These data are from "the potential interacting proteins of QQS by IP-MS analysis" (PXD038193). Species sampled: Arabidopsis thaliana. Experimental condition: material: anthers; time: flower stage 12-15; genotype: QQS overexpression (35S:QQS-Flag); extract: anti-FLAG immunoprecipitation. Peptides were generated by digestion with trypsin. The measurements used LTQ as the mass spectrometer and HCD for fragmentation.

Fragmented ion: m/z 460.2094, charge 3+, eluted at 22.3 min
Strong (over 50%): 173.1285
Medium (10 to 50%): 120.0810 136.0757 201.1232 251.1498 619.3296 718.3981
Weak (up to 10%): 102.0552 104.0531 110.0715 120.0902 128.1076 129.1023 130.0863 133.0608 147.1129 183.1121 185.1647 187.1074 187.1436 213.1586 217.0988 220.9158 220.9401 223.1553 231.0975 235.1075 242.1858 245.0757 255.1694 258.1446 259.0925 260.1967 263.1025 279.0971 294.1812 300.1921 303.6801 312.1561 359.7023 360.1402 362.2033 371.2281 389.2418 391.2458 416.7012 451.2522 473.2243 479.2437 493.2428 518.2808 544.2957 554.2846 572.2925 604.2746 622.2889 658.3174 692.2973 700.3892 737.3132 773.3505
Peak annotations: y1 +K = 147.1129, y3 +SQ = 362.2033, y4 +M = 493.2428, y5 +E = 622.2889, y6 +D = 737.3132, b2 +HL = 251.1498, b4 +PM = 479.2437, y1-H2O = 129.1023, y1-NH3 = 130.0863, y2-NH3 = 258.1446, y5-H2O = 604.2746, a2 = 223.1553, a4 = 451.2522, immonium E = 102.0552, immonium M = 104.0531, immonium H = 110.0715, immonium Y = 136.0757
First choice: HLPMYDEMSQK (prob. 0.99)
Modifications: none; Calculated mass: 1377.6057 Da; Error: +0.5 ppm; Explained intensity: 21%; Cleavages seen: 7 of 10; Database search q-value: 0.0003; Measured neutral mass: 1377.606 Da